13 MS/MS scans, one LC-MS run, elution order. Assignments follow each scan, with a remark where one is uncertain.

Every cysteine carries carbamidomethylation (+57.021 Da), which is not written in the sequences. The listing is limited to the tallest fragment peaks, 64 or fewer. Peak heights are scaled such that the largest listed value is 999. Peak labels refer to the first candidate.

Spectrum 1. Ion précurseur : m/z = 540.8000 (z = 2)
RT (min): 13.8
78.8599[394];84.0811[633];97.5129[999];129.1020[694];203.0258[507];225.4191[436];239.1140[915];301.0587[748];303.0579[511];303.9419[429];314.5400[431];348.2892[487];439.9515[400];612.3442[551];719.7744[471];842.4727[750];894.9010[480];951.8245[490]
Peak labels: 239.1140 [b2], 842.4727 [y8], 84.0811 [immonium K-NH3]
Sequences that fit:
#1 THNLKAGPSR (prob. 60%)
#2 something unlisted (prob. 40%)
Measured neutral mass: 1079.585 Da

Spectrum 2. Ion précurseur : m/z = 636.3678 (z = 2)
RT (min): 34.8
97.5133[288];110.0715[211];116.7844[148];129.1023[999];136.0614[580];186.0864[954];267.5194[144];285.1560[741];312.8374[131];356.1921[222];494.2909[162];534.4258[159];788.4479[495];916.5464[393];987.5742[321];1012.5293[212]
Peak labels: 129.1023 [y1-H2O], 186.0864 [b2], 285.1560 [b3], 788.4479 [y7], 916.5464 [y8], 987.5742 [y9], 356.1921 [b4], 1012.5293 [b10], 494.2909 [y9 2+]
Sequences that fit:
#1 ANVAKAEAEKIK (prob. 90%)
Modified residues: none
Intensity explained: 73%
Bonds covered: 5 of 11
Measured neutral mass: 1270.721 Da

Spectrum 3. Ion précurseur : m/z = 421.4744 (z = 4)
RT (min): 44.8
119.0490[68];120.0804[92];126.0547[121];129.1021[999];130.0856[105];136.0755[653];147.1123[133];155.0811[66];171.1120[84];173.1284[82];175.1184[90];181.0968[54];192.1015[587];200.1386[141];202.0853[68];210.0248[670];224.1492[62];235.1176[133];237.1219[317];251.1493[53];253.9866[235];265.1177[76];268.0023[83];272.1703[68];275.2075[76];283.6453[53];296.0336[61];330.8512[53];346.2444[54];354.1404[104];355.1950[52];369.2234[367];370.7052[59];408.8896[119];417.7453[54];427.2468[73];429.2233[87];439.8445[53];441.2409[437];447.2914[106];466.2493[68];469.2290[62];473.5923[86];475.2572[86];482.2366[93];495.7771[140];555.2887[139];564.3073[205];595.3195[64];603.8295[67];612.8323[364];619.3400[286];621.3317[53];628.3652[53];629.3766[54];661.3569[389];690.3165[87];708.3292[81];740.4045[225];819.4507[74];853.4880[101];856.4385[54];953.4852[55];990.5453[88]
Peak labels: 136.0755 [immonium Y], 441.2409 [y12 3+], 661.3569 [y12 2+], 369.2234 [y3], 612.8323 [y11 2+], 237.1219 [a2], 740.4045 [y7], 564.3073 [y10 2+], 495.7771 [y9 2+], 555.2887 [y5], 235.1176 [int PH], 408.8896 [y11 3+], 853.4880 [y8], 990.5453 [y9], 429.2233 [int PPPH], 473.5923 [y13 3+], 171.1120 [int IG], 265.1177 [b2], 427.2468 [y8 2+], 272.1703 [y2], 603.8295 [y11-H2O 2+], 469.2290 [int PPHH], 370.7052 [y7 2+], 330.8512 [y9 3+], 251.1493 [int HI]
Sequences that fit:
#1 YTPPPHHIGKGEPRP (prob. 99%)
Modified residues: none
Intensity explained: 45%
Bonds covered: 10 of 14
Measured neutral mass: 1681.868 Da
Probably co-isolated: IKSEHPGLSIGDTAKK, charge 4, m/z 420.99; its peaks: 147.1123 [y1], 275.2075 [y2], 346.2444 [y3], 447.2914 [y4], 595.3195 [b5], 619.3400 [y6], 819.4507 [y8]

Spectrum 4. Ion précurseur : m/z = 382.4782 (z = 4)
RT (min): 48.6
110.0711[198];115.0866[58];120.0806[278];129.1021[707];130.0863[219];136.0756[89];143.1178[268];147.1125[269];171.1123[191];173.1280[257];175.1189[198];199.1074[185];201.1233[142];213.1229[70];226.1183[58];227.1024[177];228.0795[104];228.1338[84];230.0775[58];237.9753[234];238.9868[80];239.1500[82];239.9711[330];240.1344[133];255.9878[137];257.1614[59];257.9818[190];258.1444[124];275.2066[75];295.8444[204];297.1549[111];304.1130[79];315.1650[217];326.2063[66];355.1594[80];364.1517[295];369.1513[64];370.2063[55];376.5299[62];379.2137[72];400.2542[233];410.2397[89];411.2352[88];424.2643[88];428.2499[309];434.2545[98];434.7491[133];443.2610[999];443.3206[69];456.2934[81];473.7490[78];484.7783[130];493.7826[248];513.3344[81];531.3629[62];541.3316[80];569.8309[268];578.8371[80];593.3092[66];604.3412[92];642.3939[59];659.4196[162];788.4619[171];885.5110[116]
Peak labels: 443.2610 [y7 2+], 129.1021 [y1-H2O], 428.2499 [b5], 147.1125 [y1], 143.1178 [int GL-CO], 569.8309 [y10-H2O 2+], 173.1280 [a2], 493.7826 [y8 2+], 400.2542 [a5], 130.0863 [y1-NH3], 315.1650 [int SGLG], 295.8444 [y7 3+], 171.1123 [int GL], 199.1074 [int TP], 227.1024 [int PE], 788.4619 [y6], 659.4196 [y5], 201.1233 [b2], 434.7491 [y7-NH3 2+], 240.1344 [b3-H2O], 484.7783 [y8-H2O 2+], 258.1444 [b3], 885.5110 [y7], 434.2545 [y7-H2O 2+], 410.2397 [b5-H2O], 228.1338 [int GLG], 355.1594 [int PEQ], 578.8371 [y10 2+], 541.3316 [b6], 275.2066 [y2], 531.3629 [y4], 257.1614 [int QK]
Sequences that fit:
#1 ISGLGLTPEQKQKK (prob. 99%)
Modified residues: none
Intensity explained: 64%
Bonds covered: 11 of 13
Measured neutral mass: 1525.884 Da

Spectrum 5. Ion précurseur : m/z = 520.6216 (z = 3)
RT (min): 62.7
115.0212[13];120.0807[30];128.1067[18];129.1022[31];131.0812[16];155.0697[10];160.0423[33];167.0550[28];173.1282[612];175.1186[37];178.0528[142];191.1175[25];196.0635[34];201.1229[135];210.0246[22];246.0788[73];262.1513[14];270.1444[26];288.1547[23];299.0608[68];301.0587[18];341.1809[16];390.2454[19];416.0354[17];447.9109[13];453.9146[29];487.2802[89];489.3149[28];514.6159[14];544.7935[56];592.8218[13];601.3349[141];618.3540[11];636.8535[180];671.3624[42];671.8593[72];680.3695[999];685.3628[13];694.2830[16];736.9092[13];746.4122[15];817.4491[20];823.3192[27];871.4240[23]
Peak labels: 680.3695 [y13 2+], 173.1282 [a2], 636.8535 [y12 2+], 601.3349 [y11 2+], 201.1229 [b2], 487.2802 [y9 2+], 671.8593 [y13-NH3 2+], 544.7935 [y10 2+], 671.3624 [y13-H2O 2+], 175.1186 [y1], 453.9146 [y13 3+], 489.3149 [y4], 270.1444 [b3-H2O], 288.1547 [b3], 817.4491 [y8], 390.2454 [y3], 341.1809 [b4-H2O], 746.4122 [y7], 262.1513 [y2], 514.6159 [parent-H2O 3+], 736.9092 [y14 2+], 592.8218 [y11-NH3 2+], 618.3540 [y5]
Sequences that fit:
#1 SLSAIDRAGAEVKSR (prob. 99%)
Modified residues: none
Intensity explained: 80%
Bonds covered: 13 of 14
Measured neutral mass: 1558.843 Da

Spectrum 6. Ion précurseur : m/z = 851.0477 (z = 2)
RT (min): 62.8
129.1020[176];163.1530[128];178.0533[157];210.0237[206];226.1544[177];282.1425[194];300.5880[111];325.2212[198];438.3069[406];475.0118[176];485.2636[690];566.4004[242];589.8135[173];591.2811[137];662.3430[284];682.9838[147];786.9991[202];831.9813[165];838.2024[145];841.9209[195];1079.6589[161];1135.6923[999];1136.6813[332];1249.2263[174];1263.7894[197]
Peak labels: 1135.6923 [y10], 438.3069 [b4], 566.4004 [b5], 786.9991 [y14 2+], 325.2212 [b3], 1263.7894 [y11], 226.1544 [b2]
Sequences that fit:
#1 KPVLKPNKPLILANR (prob. 90%)
Modified residues: none
Intensity explained: 39%
Bonds covered: 5 of 14
Measured neutral mass: 1700.081 Da

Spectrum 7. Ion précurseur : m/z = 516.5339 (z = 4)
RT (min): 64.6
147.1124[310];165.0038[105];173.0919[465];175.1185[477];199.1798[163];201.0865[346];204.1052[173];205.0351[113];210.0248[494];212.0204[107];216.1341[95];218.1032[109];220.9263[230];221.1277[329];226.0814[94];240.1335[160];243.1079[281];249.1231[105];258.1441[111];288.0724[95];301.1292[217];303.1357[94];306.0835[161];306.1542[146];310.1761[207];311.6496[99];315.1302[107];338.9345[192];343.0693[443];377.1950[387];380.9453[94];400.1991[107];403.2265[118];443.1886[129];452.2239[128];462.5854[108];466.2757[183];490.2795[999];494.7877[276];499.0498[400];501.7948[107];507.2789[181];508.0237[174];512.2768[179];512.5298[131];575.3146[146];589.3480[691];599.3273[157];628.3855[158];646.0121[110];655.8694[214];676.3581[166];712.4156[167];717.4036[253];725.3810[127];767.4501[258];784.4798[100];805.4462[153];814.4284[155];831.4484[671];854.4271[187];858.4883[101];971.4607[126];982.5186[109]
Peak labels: 377.1950 [b7 2+], 147.1124 [y1], 655.8694 [y11 2+], 310.1761 [y2], 854.4271 [y7], 512.2768 [parent-NH3 4+], 712.4156 [y12 2+], 599.3273 [y10 2+], 512.5298 [parent-NH3 4+ M+1], 452.2239 [b4], 725.3810 [y6], 218.1032 [b4-NH3 2+], 982.5186 [y8], 311.6496 [b6-H2O 2+], 216.1341 [a2]
Sequences that fit:
#1 KDAHSTLLSKKETSNLYK (prob. 99%)
Modified residues: none
Intensity explained: 19%
Bonds covered: 9 of 17
Measured neutral mass: 2062.106 Da

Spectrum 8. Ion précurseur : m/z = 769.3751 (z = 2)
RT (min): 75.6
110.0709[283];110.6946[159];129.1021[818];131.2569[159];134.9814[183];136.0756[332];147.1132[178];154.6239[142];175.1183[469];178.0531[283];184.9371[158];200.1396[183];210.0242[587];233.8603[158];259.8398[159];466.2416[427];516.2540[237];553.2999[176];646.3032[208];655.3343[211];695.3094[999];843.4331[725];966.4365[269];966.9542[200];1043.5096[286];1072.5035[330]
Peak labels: 695.3094 [y6], 843.4331 [b7], 175.1183 [y1], 466.2416 [y3], 136.0756 [immonium Y], 1072.5035 [b10], 516.2540 [b4]
Sequences that fit:
#1 IMRDVIDGGDQYR (prob. 90%)
Modified residues: none
Intensity explained: 42%
Bonds covered: 4 of 12
Measured neutral mass: 1536.736 Da

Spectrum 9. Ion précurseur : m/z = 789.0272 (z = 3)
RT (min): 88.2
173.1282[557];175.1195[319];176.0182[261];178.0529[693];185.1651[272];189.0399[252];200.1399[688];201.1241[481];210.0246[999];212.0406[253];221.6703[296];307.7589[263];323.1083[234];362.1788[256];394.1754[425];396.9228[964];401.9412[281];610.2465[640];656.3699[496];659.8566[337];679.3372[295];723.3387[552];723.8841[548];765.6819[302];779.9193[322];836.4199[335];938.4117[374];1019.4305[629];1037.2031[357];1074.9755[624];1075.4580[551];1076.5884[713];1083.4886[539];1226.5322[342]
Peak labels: 200.1399 [b2], 610.2465 [y5], 1019.4305 [y16 2+], 1074.9755 [y17-NH3 2+], 723.3387 [y6], 1083.4886 [y17 2+], 394.1754 [y3], 836.4199 [y7]
Sequences that fit:
#1 AKQYMEEENYDKIISECSK (prob. 90%)
Modified residues: only the fixed ones
Intensity explained: 29%
Bonds covered: 6 of 18
Measured neutral mass: 2364.060 Da

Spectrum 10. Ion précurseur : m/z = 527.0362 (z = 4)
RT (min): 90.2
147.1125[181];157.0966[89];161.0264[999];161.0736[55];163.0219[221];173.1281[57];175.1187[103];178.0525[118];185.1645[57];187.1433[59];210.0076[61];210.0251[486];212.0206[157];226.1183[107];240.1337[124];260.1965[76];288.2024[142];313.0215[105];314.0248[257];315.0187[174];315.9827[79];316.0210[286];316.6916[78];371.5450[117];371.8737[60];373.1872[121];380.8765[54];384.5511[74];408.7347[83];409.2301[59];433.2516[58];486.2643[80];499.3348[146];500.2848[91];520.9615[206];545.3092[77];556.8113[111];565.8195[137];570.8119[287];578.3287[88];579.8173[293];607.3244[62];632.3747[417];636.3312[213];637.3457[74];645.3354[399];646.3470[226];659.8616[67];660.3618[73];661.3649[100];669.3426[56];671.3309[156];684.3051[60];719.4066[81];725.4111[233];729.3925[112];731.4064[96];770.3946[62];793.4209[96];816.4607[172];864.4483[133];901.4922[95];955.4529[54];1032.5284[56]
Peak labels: 632.3747 [y5], 645.3354 [b10 2+], 579.8173 [b9 2+], 570.8119 [b9-H2O 2+], 636.3312 [b10-H2O 2+], 147.1125 [y1], 816.4607 [y7], 240.1337 [b2-H2O], 373.1872 [int PQF], 408.7347 [y7 2+], 719.4066 [y6], 316.6916 [y5 2+], 260.1965 [y2], 770.3946 [y13-NH3 2+]
Sequences that fit:
#1 EKYKNREPLMPSPQFIK (prob. 90%)
Modified residues: none
Intensity explained: 28%
Bonds covered: 6 of 16
Measured neutral mass: 2104.116 Da

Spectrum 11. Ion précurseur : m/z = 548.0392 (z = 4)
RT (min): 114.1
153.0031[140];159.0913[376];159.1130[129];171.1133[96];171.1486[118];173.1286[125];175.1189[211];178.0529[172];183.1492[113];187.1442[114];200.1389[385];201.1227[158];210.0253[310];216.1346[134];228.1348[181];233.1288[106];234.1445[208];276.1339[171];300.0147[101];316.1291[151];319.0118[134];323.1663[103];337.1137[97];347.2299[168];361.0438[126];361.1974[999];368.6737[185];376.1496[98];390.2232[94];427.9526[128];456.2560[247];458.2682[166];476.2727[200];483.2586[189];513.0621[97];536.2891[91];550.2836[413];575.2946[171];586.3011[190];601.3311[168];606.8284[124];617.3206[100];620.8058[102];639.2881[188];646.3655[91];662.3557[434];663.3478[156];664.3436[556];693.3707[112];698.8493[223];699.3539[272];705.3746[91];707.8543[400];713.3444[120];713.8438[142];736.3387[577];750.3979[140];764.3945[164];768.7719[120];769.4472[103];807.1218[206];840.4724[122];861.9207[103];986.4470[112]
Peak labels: 664.3436 [b12 2+], 662.3557 [y5], 550.2836 [b10 2+], 707.8543 [b13 2+], 159.0913 [immonium W], 699.3539 [b13-NH3 2+], 698.8493 [b13-H2O 2+], 234.1445 [y2], 476.2727 [y4], 575.2946 [b5], 347.2299 [y3], 458.2682 [y4-H2O], 764.3945 [b14 2+], 216.1346 [y2-H2O], 606.8284 [b11 2+], 323.1663 [y5-NH3 2+]
Sequences that fit:
#1 FVRGDARPAEIDSLWEISK (prob. 99%)
Modified residues: none
Intensity explained: 33%
Bonds covered: 9 of 18
Measured neutral mass: 2188.128 Da

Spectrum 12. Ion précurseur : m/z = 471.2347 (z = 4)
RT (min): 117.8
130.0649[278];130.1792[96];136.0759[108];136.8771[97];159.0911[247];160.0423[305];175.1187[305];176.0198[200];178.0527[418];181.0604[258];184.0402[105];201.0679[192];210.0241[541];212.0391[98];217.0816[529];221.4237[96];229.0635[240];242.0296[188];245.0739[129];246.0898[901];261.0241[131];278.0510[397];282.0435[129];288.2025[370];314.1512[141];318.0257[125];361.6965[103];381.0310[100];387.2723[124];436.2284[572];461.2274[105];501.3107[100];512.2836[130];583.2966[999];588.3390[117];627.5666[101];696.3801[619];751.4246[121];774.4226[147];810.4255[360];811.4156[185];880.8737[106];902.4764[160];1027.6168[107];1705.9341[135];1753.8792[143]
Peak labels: 217.0816 [a2], 288.2025 [y2], 810.4255 [y15-H2O 2+], 175.1187 [y1], 159.0911 [immonium W], 902.4764 [y8], 774.4226 [y6], 245.0739 [b2], 387.2723 [y3], 588.3390 [y5], 501.3107 [y4]
Sequences that fit:
#1 DEGANAFFKGAWSNVLR (prob. 99%)
Modified residues: none
Intensity explained: 23%
Bonds covered: 8 of 16
Measured neutral mass: 1880.910 Da

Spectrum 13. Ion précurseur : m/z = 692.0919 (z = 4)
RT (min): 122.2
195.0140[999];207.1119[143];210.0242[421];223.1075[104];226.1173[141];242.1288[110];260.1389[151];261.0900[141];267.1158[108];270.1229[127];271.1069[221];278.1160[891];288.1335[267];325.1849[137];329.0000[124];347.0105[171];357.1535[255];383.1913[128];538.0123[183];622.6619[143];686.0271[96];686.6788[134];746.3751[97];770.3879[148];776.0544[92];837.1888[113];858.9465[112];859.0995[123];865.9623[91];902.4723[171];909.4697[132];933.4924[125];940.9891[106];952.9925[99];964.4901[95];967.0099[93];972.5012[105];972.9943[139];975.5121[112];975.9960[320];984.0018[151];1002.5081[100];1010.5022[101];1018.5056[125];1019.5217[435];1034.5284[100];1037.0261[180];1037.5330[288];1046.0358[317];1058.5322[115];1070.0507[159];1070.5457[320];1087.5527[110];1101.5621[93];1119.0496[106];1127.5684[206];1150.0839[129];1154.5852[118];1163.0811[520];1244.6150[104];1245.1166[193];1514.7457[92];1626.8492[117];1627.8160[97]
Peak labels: 278.1160 [y2], 1163.0811 [b20 2+], 1046.0358 [b18 2+], 1037.5330 [b18-NH3 2+], 288.1335 [b2], 357.1535 [b3-H2O], 1127.5684 [b19 2+], 1245.1166 [b21 2+ M+1], 1037.0261 [b18-H2O 2+], 260.1389 [a2], 261.0900 [y2-NH3], 325.1849 [int PQV], 909.4697 [b16 2+], 383.1913 [int PLGD], 270.1229 [b2-H2O], 1154.5852 [b20-NH3 2+], 1119.0496 [b19-NH3 2+], 1244.6150 [b21 2+], 1002.5081 [b17 2+]
Sequences that fit:
#1 WTSPQVIKETHKPLGDWSYAYMQ (prob. 90%)
Modified residues: none
Intensity explained: 37%
Bonds covered: 7 of 22
Measured neutral mass: 2764.338 Da

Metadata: Species listed for the study: Homo sapiens and Mus musculus. Cleavage enzyme: trypsin. The mass spectrometer used for acquisition was Q Exactive.